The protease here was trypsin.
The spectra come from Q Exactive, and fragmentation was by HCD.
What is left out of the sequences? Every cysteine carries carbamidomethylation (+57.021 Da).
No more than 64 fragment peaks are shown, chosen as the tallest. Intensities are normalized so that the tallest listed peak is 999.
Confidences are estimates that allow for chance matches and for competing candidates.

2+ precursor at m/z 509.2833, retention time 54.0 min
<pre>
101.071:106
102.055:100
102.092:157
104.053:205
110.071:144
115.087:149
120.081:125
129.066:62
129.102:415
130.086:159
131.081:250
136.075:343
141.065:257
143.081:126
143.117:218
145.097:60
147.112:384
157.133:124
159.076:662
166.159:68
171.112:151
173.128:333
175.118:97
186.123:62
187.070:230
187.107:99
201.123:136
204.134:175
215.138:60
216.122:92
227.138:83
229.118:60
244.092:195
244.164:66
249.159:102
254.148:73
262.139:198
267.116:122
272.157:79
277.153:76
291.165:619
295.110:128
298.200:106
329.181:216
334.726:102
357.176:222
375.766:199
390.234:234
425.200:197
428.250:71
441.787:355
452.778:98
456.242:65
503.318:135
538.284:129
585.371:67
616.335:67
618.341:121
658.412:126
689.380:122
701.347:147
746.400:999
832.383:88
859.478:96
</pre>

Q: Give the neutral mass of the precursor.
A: 1016.552 Da; that is (m/z − 1.00728) times 2.

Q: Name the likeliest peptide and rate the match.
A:
  TGIGADIVSGK: 99%

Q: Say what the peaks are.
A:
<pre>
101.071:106 int GA-CO
102.055:100 unknown
102.092:157 unknown
104.053:205 unknown
110.071:144 unknown
115.087:149 unknown
120.081:125 unknown
129.066:62 int GA
129.102:415 y_1-H2O
130.086:159 y_1-NH3
131.081:250 a_2
136.075:343 unknown
141.065:257 b_2-H2O
143.081:126 unknown
143.117:218 int GI-CO
145.097:60 unknown
147.112:384 y_1
157.133:124 unknown
159.076:662 b_2
166.159:68 unknown
171.112:151 int GI
173.128:333 unknown
175.118:97 unknown
186.123:62 y_2-H2O
187.070:230 int AD
187.107:99 y_2-NH3
201.123:136 int DI-CO
204.134:175 y_2
215.138:60 unknown
216.122:92 unknown
227.138:83 unknown
229.118:60 int DI
244.092:195 int GAD
244.164:66 a_3
249.159:102 unknown
254.148:73 b_3-H2O
262.139:198 unknown
267.116:122 unknown
272.157:79 b_3
277.153:76 unknown
291.165:619 y_3
295.110:128 unknown
298.200:106 unknown
329.181:216 b_4
334.726:102 unknown
357.176:222 int IGAD
375.766:199 unknown
390.234:234 y_4
425.200:197 unknown
428.250:71 unknown
441.787:355 unknown
452.778:98 unknown
456.242:65 unknown
503.318:135 y_5
538.284:129 unknown
585.371:67 unknown
616.335:67 unknown
618.341:121 y_6
658.412:126 unknown
689.380:122 y_7
701.347:147 unknown
746.400:999 y_8
832.383:88 unknown
859.478:96 y_9
</pre>

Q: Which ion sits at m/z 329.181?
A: m/z 329.181: b_4, the first 4 residues (TGIG), charge 1+.

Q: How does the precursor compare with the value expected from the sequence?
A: Against the calculated m/z of 509.2824, the error is +1.8 ppm.

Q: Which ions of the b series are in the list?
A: b2, b3 and b4.

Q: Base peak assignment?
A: m/z 746.400, ion y_8, the last 8 residues (GADIVSGK), charge 1+.